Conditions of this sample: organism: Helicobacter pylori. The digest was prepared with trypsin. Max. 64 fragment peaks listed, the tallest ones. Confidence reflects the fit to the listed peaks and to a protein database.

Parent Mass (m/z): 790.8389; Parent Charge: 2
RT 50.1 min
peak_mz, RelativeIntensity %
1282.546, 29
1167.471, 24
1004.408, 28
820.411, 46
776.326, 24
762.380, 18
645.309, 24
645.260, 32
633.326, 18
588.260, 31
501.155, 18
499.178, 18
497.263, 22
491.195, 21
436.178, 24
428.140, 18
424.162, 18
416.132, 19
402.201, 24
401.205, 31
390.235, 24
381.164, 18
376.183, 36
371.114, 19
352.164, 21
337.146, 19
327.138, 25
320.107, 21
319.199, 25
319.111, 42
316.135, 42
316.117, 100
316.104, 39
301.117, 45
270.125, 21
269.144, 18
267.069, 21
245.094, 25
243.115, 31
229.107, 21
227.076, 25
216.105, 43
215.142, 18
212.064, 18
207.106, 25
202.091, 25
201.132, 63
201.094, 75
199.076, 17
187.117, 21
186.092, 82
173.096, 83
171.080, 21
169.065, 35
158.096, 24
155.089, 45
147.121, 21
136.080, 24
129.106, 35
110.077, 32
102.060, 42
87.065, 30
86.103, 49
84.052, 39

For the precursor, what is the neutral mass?
1579.663 Da, the result of (m/z minus 1.00728) times 2.

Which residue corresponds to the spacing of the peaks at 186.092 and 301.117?
Here the gap is 115.025, a match for aspartate (D) with its residue mass of 115.027.

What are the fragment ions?
158.096 a2+, 169.065 b2-NH3+, 186.092 b2+, 301.117 b3+, 376.183 y4+, 491.195 y5+, 588.260 y6+, 645.260 y7+, 776.326 y8+, 1004.408 y10+

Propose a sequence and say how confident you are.
NADYIIDMGPDGGDK [almost certain, 99%]

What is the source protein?
UvrABC system protein A (uvrA, P56474, Helicobacter pylori), residues 888 to 902.